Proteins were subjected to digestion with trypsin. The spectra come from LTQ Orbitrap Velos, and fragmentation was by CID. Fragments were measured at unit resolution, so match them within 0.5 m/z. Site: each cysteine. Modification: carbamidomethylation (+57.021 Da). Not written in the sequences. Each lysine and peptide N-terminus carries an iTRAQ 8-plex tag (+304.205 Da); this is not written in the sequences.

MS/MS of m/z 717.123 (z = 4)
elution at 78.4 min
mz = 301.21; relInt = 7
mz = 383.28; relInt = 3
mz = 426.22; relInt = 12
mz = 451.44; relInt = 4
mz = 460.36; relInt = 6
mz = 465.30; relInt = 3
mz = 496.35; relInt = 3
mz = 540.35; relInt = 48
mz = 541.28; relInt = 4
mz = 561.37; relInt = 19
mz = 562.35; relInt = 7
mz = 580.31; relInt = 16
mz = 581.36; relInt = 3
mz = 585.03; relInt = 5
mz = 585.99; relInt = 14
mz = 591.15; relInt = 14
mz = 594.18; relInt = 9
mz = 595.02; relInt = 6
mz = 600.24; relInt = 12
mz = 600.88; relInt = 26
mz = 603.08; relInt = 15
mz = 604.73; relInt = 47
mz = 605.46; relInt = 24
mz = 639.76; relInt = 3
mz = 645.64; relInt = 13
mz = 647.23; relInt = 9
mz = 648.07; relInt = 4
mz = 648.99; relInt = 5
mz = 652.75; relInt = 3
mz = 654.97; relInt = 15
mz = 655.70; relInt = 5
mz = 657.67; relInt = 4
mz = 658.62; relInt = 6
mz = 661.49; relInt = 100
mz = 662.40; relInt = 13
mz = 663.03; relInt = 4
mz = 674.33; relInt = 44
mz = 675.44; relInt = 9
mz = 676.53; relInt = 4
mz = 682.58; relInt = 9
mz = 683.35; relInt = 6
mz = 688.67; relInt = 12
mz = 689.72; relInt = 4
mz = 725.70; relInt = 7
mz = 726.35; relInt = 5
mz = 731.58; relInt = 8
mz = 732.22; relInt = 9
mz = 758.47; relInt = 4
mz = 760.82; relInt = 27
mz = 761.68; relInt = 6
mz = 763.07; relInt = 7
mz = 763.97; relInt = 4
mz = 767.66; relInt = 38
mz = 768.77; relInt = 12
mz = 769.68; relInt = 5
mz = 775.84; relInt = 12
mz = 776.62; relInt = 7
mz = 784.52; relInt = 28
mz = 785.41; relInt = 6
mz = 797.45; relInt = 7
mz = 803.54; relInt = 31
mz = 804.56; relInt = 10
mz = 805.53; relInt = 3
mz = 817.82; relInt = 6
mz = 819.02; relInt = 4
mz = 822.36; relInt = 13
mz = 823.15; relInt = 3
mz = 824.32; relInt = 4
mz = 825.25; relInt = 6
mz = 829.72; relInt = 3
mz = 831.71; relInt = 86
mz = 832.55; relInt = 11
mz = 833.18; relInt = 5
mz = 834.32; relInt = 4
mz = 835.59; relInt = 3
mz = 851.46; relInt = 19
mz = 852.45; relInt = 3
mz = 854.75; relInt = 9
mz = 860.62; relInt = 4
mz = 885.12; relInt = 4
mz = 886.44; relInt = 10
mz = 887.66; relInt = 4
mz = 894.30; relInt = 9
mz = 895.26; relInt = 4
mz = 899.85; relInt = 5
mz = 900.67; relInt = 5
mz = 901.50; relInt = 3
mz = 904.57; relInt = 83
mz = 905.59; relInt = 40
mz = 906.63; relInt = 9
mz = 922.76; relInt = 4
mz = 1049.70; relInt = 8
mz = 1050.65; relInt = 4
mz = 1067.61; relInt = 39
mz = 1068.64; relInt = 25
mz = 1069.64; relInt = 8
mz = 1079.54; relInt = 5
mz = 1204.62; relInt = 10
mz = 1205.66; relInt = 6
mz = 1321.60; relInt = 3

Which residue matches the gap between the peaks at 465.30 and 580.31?
A residue mass of 115.03, that of aspartate (D), matches the observed gap of 115.01.

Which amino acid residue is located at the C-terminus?
Arginine (R).

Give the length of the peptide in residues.
The peptide is 21 residues long.

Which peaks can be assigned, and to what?
460.36 y4; 561.37 y5; 674.33 y6; 803.54 y7; 904.57 y8; 1067.61 y9; 1204.62 y10; 603.08 y10 2+; 894.30 y15 2+; 465.30 b1; 580.31 b2; 851.46 b4; 426.22 b4 2+; 1079.54 b6; 540.35 b6 2+; 604.73 b7 2+; 1321.60 b8; 661.49 b8 2+; 767.66 b10 2+; 831.71 b11 2+; 654.97 b13 3+; 688.67 b14 3+; 731.58 b15 3+; 886.44 y8-H2O; 1049.70 y9-H2O; 581.36 b2 isotope; 675.44 y6 isotope; 804.56 y7 isotope; 852.45 b4 isotope; 905.59 y8 isotope; 1068.64 y9 isotope; 1205.66 y10 isotope

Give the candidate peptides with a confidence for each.
CDRDLDELIVQHYTELTTAIR
Match probability: 99%
Alternatives: none

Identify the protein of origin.
Exocyst complex component 4 (Exoc4, Q62824, Rattus norvegicus), residues 54 to 74.

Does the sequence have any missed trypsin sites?
1, namely after R3.

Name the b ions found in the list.
b1, b2, b4, b6, b7, b8, b10, b11, b13, b14 and b15.

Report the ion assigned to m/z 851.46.
m/z 851.46 is due to b4, that is, the first 4 residues (CDRD), charge 1+.